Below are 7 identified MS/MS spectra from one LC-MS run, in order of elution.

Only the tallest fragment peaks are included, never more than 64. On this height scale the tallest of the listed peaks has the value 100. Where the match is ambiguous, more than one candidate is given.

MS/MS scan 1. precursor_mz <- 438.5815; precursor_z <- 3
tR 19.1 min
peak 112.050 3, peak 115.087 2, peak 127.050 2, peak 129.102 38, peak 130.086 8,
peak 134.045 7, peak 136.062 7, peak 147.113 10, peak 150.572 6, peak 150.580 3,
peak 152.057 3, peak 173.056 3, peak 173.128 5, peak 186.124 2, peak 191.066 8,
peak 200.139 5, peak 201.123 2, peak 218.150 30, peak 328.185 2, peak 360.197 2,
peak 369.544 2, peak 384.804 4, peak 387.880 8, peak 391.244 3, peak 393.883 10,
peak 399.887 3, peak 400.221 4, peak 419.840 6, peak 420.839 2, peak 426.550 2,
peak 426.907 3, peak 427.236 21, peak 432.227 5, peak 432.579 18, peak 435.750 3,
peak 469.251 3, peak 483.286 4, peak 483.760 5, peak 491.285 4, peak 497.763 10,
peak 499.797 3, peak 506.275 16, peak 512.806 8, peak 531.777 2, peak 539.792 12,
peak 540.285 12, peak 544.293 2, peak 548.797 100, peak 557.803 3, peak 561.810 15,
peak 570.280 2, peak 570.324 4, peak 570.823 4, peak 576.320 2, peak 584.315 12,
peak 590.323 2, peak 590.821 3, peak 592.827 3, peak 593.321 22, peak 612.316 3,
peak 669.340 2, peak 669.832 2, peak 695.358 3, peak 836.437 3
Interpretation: SLRRPQDKDAK, probability 0.99
Mods: none | Neutral mass: 1312.723 Da
Peak annotations:
peak 112.050 3 ?, peak 115.087 2 ?, peak 127.050 2 ?, peak 129.102 38 y1-H2O, peak 130.086 8 y1-NH3,
peak 134.045 7 ?, peak 136.062 7 ?, peak 147.113 10 y1, peak 150.572 6 ?, peak 150.580 3 ?,
peak 152.057 3 ?, peak 173.056 3 ?, peak 173.128 5 a2, peak 186.124 2 ?, peak 191.066 8 ?,
peak 200.139 5 y2-H2O, peak 201.123 2 b2, peak 218.150 30 y2, peak 328.185 2 ?, peak 360.197 2 ?,
peak 369.544 2 ?, peak 384.804 4 ?, peak 387.880 8 ?, peak 391.244 3 ?, peak 393.883 10 ?,
peak 399.887 3 ?, peak 400.221 4 ?, peak 419.840 6 ?, peak 420.839 2 ?, peak 426.550 2 ?,
peak 426.907 3 ?, peak 427.236 21 b7^2+, peak 432.227 5 ?, peak 432.579 18 parent-H2O^3+, peak 435.750 3 ?,
peak 469.251 3 ?, peak 483.286 4 ?, peak 483.760 5 ?, peak 491.285 4 b8^2+, peak 497.763 10 ?,
peak 499.797 3 ?, peak 506.275 16 ?, peak 512.806 8 ?, peak 531.777 2 ?, peak 539.792 12 b9-H2O^2+,
peak 540.285 12 b9-NH3^2+, peak 544.293 2 ?, peak 548.797 100 b9^2+, peak 557.803 3 ?, peak 561.810 15 ?,
peak 570.280 2 ?, peak 570.324 4 ?, peak 570.823 4 ?, peak 576.320 2 ?, peak 584.315 12 b10^2+,
peak 590.323 2 ?, peak 590.821 3 ?, peak 592.827 3 ?, peak 593.321 22 ?, peak 612.316 3 ?,
peak 669.340 2 ?, peak 669.832 2 ?, peak 695.358 3 ?, peak 836.437 3 b7-NH3

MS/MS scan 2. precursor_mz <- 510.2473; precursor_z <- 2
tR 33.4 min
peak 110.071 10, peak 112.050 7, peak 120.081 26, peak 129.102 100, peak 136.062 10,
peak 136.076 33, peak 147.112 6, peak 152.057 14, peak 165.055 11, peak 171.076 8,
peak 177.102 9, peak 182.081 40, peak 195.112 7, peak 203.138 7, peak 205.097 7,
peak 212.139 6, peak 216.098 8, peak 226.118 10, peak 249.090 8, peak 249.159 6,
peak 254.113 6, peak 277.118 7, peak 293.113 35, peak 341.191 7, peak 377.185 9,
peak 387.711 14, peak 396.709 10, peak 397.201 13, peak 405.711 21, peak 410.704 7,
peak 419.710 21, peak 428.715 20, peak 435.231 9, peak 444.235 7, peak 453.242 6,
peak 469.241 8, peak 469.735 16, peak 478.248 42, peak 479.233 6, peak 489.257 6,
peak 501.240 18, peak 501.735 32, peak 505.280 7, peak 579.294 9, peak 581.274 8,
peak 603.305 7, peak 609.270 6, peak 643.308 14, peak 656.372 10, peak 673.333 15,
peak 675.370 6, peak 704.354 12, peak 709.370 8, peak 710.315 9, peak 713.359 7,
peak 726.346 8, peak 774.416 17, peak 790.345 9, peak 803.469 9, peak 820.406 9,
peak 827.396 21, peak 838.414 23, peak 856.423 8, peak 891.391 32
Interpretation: KTM[+15.9949]KGFEY, probability 0.99
Mods: oxidation on M3 | Neutral mass: 1018.480 Da
Peak annotations:
peak 110.071 10 ?, peak 112.050 7 ?, peak 120.081 26 immonium F, peak 129.102 100 ?, peak 136.062 10 ?,
peak 136.076 33 immonium Y, peak 147.112 6 ?, peak 152.057 14 ?, peak 165.055 11 ?, peak 171.076 8 ?,
peak 177.102 9 ?, peak 182.081 40 y1, peak 195.112 7 ?, peak 203.138 7 ?, peak 205.097 7 ?,
peak 212.139 6 b2-H2O, peak 216.098 8 ?, peak 226.118 10 ?, peak 249.090 8 ?, peak 249.159 6 ?,
peak 254.113 6 ?, peak 277.118 7 ?, peak 293.113 35 y2-H2O, peak 341.191 7 ?, peak 377.185 9 b3,
peak 387.711 14 ?, peak 396.709 10 ?, peak 397.201 13 ?, peak 405.711 21 ?, peak 410.704 7 b7-H2O^2+,
peak 419.710 21 b7^2+, peak 428.715 20 ?, peak 435.231 9 ?, peak 444.235 7 ?, peak 453.242 6 ?,
peak 469.241 8 ?, peak 469.735 16 ?, peak 478.248 42 parent-CH4SO^2+, peak 479.233 6 ?, peak 489.257 6 ?,
peak 501.240 18 parent-H2O^2+, peak 501.735 32 parent-NH3^2+, peak 505.280 7 b4, peak 579.294 9 ?, peak 581.274 8 ?,
peak 603.305 7 ?, peak 609.270 6 ?, peak 643.308 14 y5, peak 656.372 10 ?, peak 673.333 15 ?,
peak 675.370 6 ?, peak 704.354 12 ?, peak 709.370 8 b6, peak 710.315 9 ?, peak 713.359 7 ?,
peak 726.346 8 y6-CH4SO, peak 774.416 17 b7-CH4SO, peak 790.345 9 y6, peak 803.469 9 ?, peak 820.406 9 b7-H2O,
peak 827.396 21 y7-CH4SO, peak 838.414 23 b7, peak 856.423 8 ?, peak 891.391 32 y7

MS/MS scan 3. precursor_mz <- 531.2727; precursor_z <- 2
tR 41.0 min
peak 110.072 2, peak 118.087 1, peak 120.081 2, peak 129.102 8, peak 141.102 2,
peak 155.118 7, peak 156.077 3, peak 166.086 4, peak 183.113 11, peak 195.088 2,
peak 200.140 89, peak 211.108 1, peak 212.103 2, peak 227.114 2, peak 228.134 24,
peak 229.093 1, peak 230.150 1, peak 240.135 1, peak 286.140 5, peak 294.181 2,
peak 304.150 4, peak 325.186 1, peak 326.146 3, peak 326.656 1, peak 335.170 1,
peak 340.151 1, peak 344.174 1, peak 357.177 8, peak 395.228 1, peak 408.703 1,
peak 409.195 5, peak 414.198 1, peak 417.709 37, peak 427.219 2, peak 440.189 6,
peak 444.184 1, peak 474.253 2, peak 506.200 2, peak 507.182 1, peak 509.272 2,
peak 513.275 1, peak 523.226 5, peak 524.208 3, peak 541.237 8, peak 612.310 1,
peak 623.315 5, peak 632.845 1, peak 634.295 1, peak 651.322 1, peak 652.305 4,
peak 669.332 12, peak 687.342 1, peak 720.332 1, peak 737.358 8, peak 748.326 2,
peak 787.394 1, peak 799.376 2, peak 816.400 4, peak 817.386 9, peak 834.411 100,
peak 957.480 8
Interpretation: NLPNNNTKF, probability 0.99
Mods: none | Neutral mass: 1060.531 Da
Peak annotations:
peak 110.072 2 ?, peak 118.087 1 ?, peak 120.081 2 immonium F, peak 129.102 8 ?, peak 141.102 2 ?,
peak 155.118 7 ?, peak 156.077 3 ?, peak 166.086 4 y1, peak 183.113 11 ?, peak 195.088 2 ?,
peak 200.140 89 a2, peak 211.108 1 b2-NH3, peak 212.103 2 int PN, peak 227.114 2 ?, peak 228.134 24 b2,
peak 229.093 1 int NN, peak 230.150 1 int TK, peak 240.135 1 ?, peak 286.140 5 ?, peak 294.181 2 y2,
peak 304.150 4 ?, peak 325.186 1 b3, peak 326.146 3 int PNN, peak 326.656 1 ?, peak 335.170 1 ?,
peak 340.151 1 ?, peak 344.174 1 ?, peak 357.177 8 ?, peak 395.228 1 y3, peak 408.703 1 y7-H2O^2+,
peak 409.195 5 y7-NH3^2+, peak 414.198 1 ?, peak 417.709 37 y7^2+, peak 427.219 2 ?, peak 440.189 6 int PNNN,
peak 444.184 1 int NNNT, peak 474.253 2 y8^2+, peak 506.200 2 ?, peak 507.182 1 ?, peak 509.272 2 y4,
peak 513.275 1 ?, peak 523.226 5 ?, peak 524.208 3 ?, peak 541.237 8 int PNNNT, peak 612.310 1 ?,
peak 623.315 5 y5, peak 632.845 1 ?, peak 634.295 1 ?, peak 651.322 1 ?, peak 652.305 4 ?,
peak 669.332 12 int PNNNTK, peak 687.342 1 ?, peak 720.332 1 y6-NH3, peak 737.358 8 y6, peak 748.326 2 ?,
peak 787.394 1 ?, peak 799.376 2 ?, peak 816.400 4 y7-H2O, peak 817.386 9 y7-NH3, peak 834.411 100 y7,
peak 957.480 8 ?

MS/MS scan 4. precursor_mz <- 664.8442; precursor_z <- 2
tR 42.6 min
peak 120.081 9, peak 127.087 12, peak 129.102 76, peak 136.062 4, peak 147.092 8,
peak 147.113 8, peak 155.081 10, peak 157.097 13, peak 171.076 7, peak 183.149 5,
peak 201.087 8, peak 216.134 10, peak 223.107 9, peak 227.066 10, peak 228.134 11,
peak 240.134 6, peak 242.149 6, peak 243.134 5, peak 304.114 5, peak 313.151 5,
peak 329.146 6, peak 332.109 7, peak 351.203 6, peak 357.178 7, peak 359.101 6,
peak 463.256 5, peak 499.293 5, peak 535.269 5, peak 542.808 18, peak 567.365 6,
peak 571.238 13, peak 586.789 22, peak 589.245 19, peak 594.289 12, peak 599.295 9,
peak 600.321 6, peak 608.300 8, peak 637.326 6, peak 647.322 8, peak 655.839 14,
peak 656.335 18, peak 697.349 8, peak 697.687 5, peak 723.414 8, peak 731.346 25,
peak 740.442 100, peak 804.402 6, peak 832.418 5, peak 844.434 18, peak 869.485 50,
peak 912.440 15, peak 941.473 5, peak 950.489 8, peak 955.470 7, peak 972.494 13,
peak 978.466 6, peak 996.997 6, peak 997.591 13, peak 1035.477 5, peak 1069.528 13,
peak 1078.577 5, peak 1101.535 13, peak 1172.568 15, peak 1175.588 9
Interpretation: [+42.0106]-SDSKEPRVQQL, probability 0.99
Mods: acetylation on the N-terminus | Neutral mass: 1327.674 Da
Peak annotations:
peak 120.081 9 ?, peak 127.087 12 ?, peak 129.102 76 ?, peak 136.062 4 ?, peak 147.092 8 ?,
peak 147.113 8 ?, peak 155.081 10 ?, peak 157.097 13 ?, peak 171.076 7 ?, peak 183.149 5 ?,
peak 201.087 8 ?, peak 216.134 10 int SK, peak 223.107 9 ?, peak 227.066 10 b2-H2O, peak 228.134 11 int VQ,
peak 240.134 6 ?, peak 242.149 6 y2-H2O, peak 243.134 5 y2-NH3, peak 304.114 5 a3, peak 313.151 5 ?,
peak 329.146 6 ?, peak 332.109 7 b3, peak 351.203 6 ?, peak 357.178 7 ?, peak 359.101 6 ?,
peak 463.256 5 ?, peak 499.293 5 y8^2+, peak 535.269 5 b9^2+, peak 542.808 18 y9^2+, peak 567.365 6 ?,
peak 571.238 13 b5-H2O, peak 586.789 22 ?, peak 589.245 19 b5, peak 594.289 12 ?, peak 599.295 9 b10^2+,
peak 600.321 6 y10^2+, peak 608.300 8 ?, peak 637.326 6 ?, peak 647.322 8 ?, peak 655.839 14 parent-H2O^2+,
peak 656.335 18 parent-NH3^2+, peak 697.349 8 ?, peak 697.687 5 ?, peak 723.414 8 y6-NH3, peak 731.346 25 ?,
peak 740.442 100 y6, peak 804.402 6 ?, peak 832.418 5 ?, peak 844.434 18 ?, peak 869.485 50 y7,
peak 912.440 15 ?, peak 941.473 5 b8, peak 950.489 8 ?, peak 955.470 7 ?, peak 972.494 13 ?,
peak 978.466 6 ?, peak 996.997 6 ?, peak 997.591 13 y8, peak 1035.477 5 ?, peak 1069.528 13 b9,
peak 1078.577 5 ?, peak 1101.535 13 ?, peak 1172.568 15 ?, peak 1175.588 9 ?

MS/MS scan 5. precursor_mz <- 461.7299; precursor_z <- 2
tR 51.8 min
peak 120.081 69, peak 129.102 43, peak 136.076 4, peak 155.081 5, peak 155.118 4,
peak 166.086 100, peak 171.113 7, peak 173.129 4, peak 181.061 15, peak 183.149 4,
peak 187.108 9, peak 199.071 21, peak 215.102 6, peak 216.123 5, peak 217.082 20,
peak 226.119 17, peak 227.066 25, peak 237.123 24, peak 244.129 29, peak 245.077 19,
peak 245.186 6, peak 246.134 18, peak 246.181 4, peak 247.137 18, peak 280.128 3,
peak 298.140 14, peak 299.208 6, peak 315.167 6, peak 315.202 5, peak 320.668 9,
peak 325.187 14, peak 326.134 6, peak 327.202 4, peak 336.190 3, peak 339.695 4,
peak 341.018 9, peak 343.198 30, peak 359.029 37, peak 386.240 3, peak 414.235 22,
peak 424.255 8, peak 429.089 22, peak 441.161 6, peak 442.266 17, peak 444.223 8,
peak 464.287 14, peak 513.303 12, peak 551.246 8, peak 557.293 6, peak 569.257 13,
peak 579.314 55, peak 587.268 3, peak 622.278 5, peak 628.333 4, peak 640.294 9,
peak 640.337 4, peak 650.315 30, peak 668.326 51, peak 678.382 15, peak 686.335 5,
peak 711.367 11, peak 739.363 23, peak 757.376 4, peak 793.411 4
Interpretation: EDVDKVAF, probability 0.99
Mods: none | Neutral mass: 921.445 Da
Peak annotations:
peak 120.081 69 immonium F, peak 129.102 43 ?, peak 136.076 4 ?, peak 155.081 5 ?, peak 155.118 4 ?,
peak 166.086 100 y1, peak 171.113 7 int VA, peak 173.129 4 ?, peak 181.061 15 ?, peak 183.149 4 ?,
peak 187.108 9 int DV-CO, peak 199.071 21 ?, peak 215.102 6 int DV, peak 216.123 5 ?, peak 217.082 20 a2,
peak 226.119 17 ?, peak 227.066 25 b2-H2O, peak 237.123 24 y2, peak 244.129 29 int DK, peak 245.077 19 b2,
peak 245.186 6 ?, peak 246.134 18 ?, peak 246.181 4 ?, peak 247.137 18 ?, peak 280.128 3 ?,
peak 298.140 14 ?, peak 299.208 6 int KVA, peak 315.167 6 ?, peak 315.202 5 ?, peak 320.668 9 ?,
peak 325.187 14 ?, peak 326.134 6 b3-H2O, peak 327.202 4 ?, peak 336.190 3 y3, peak 339.695 4 y6^2+,
peak 341.018 9 ?, peak 343.198 30 int VDK, peak 359.029 37 ?, peak 386.240 3 ?, peak 414.235 22 int DKVA,
peak 424.255 8 ?, peak 429.089 22 ?, peak 441.161 6 b4-H2O, peak 442.266 17 int VDKV, peak 444.223 8 ?,
peak 464.287 14 y4, peak 513.303 12 ?, peak 551.246 8 ?, peak 557.293 6 ?, peak 569.257 13 b5-H2O,
peak 579.314 55 y5, peak 587.268 3 b5, peak 622.278 5 ?, peak 628.333 4 ?, peak 640.294 9 ?,
peak 640.337 4 ?, peak 650.315 30 ?, peak 668.326 51 b6-H2O, peak 678.382 15 y6, peak 686.335 5 b6,
peak 711.367 11 ?, peak 739.363 23 b7-H2O, peak 757.376 4 b7, peak 793.411 4 y7

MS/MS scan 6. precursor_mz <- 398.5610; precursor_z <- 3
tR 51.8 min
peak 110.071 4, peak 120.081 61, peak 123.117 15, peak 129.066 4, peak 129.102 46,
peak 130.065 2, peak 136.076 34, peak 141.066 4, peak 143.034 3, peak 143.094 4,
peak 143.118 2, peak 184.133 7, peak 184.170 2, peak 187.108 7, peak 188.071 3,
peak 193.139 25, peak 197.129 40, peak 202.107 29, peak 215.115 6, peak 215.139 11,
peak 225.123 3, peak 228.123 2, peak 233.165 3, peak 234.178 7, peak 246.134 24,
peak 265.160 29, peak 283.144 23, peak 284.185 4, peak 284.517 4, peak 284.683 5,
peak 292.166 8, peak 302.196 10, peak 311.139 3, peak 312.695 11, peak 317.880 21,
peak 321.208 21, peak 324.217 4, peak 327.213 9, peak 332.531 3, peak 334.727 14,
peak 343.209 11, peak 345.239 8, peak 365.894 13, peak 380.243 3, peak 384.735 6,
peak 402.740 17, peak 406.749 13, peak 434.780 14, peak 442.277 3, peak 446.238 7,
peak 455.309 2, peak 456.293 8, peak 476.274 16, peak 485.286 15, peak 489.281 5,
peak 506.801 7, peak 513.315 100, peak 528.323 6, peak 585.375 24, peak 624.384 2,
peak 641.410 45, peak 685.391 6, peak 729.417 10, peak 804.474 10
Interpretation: ELFYKGIRPA, probability 0.99
Mods: none | Neutral mass: 1192.661 Da
Peak annotations:
peak 110.071 4 ?, peak 120.081 61 immonium F, peak 123.117 15 ?, peak 129.066 4 ?, peak 129.102 46 ?,
peak 130.065 2 ?, peak 136.076 34 immonium Y, peak 141.066 4 ?, peak 143.034 3 ?, peak 143.094 4 ?,
peak 143.118 2 ?, peak 184.133 7 ?, peak 184.170 2 ?, peak 187.108 7 y2, peak 188.071 3 ?,
peak 193.139 25 ?, peak 197.129 40 ?, peak 202.107 29 ?, peak 215.115 6 ?, peak 215.139 11 a2,
peak 225.123 3 b2-H2O, peak 228.123 2 ?, peak 233.165 3 ?, peak 234.178 7 ?, peak 246.134 24 ?,
peak 265.160 29 ?, peak 283.144 23 int FY-CO, peak 284.185 4 ?, peak 284.517 4 ?, peak 284.683 5 ?,
peak 292.166 8 int YK, peak 302.196 10 ?, peak 311.139 3 int FY, peak 312.695 11 y6-NH3^2+, peak 317.880 21 ?,
peak 321.208 21 y6^2+, peak 324.217 4 ?, peak 327.213 9 int GIR, peak 332.531 3 ?, peak 334.727 14 ?,
peak 343.209 11 y3, peak 345.239 8 ?, peak 365.894 13 ?, peak 380.243 3 ?, peak 384.735 6 ?,
peak 402.740 17 y7^2+, peak 406.749 13 ?, peak 434.780 14 ?, peak 442.277 3 ?, peak 446.238 7 ?,
peak 455.309 2 int KGIR, peak 456.293 8 y4, peak 476.274 16 y8^2+, peak 485.286 15 ?, peak 489.281 5 ?,
peak 506.801 7 ?, peak 513.315 100 y5, peak 528.323 6 ?, peak 585.375 24 ?, peak 624.384 2 y6-NH3,
peak 641.410 45 y6, peak 685.391 6 ?, peak 729.417 10 ?, peak 804.474 10 y7

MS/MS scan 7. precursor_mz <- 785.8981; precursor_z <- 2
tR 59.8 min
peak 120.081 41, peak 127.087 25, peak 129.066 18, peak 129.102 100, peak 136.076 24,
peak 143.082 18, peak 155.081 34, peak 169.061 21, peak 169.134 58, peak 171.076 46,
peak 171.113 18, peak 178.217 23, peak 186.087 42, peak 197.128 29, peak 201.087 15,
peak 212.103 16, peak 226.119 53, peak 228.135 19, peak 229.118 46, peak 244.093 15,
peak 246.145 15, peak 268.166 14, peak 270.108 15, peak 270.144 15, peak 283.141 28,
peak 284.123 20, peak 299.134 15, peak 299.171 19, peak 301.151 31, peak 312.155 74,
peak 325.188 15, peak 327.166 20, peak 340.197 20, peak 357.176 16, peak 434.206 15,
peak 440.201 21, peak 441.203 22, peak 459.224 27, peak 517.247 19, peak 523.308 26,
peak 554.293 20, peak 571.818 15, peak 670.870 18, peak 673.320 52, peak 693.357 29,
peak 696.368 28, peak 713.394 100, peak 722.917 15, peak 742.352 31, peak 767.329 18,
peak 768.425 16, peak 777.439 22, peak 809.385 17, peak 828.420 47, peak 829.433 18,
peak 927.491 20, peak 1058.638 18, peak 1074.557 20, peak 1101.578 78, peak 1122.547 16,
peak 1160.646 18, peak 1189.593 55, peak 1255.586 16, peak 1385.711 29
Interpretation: GQPVDFVDPNKQNL, probability 0.99
Mods: none | Neutral mass: 1569.782 Da
Peak annotations:
peak 120.081 41 immonium F, peak 127.087 25 ?, peak 129.066 18 ?, peak 129.102 100 ?, peak 136.076 24 ?,
peak 143.082 18 ?, peak 155.081 34 ?, peak 169.061 21 b2-NH3, peak 169.134 58 ?, peak 171.076 46 ?,
peak 171.113 18 ?, peak 178.217 23 ?, peak 186.087 42 b2, peak 197.128 29 ?, peak 201.087 15 ?,
peak 212.103 16 ?, peak 226.119 53 ?, peak 228.135 19 y2-H2O, peak 229.118 46 y2-NH3, peak 244.093 15 ?,
peak 246.145 15 y2, peak 268.166 14 ?, peak 270.108 15 ?, peak 270.144 15 ?, peak 283.141 28 b3,
peak 284.123 20 ?, peak 299.134 15 ?, peak 299.171 19 ?, peak 301.151 31 ?, peak 312.155 74 int PVD,
peak 325.188 15 int QPV, peak 327.166 20 ?, peak 340.197 20 int PNK, peak 357.176 16 y3-NH3, peak 434.206 15 ?,
peak 440.201 21 ?, peak 441.203 22 ?, peak 459.224 27 int PVDF, peak 517.247 19 ?, peak 523.308 26 ?,
peak 554.293 20 ?, peak 571.818 15 ?, peak 670.870 18 ?, peak 673.320 52 int PVDFVD, peak 693.357 29 y12^2+,
peak 696.368 28 y6-NH3, peak 713.394 100 y6, peak 722.917 15 ?, peak 742.352 31 ?, peak 767.329 18 ?,
peak 768.425 16 ?, peak 777.439 22 ?, peak 809.385 17 ?, peak 828.420 47 y7, peak 829.433 18 ?,
peak 927.491 20 y8, peak 1058.638 18 ?, peak 1074.557 20 y9, peak 1101.578 78 ?, peak 1122.547 16 ?,
peak 1160.646 18 ?, peak 1189.593 55 y10, peak 1255.586 16 ?, peak 1385.711 29 y12

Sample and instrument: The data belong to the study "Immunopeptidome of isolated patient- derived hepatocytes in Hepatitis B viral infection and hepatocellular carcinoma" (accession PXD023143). The sample material stems from Homo sapiens. The study maps HLA class I peptides presented by primary hepatocytes isolated from liver tissue of patients with HBV infection and/or hepatocellular carcinoma, to find HBV-derived and tumour-associated antigen peptides for immunotherapy. Hepatocytes from tumour-free and tumour tissues were isolated without perfusion, HLA-I complexes were immunoprecipitated, and the eluted peptides were identified by LC-MS/MS. Experimental condition: extract: HLA-I bound peptides (immunoprecipitation). These peptides were analyzed without prior protease digestion. Spectra were recorded on Orbitrap Fusion Lumos using HCD fragmentation.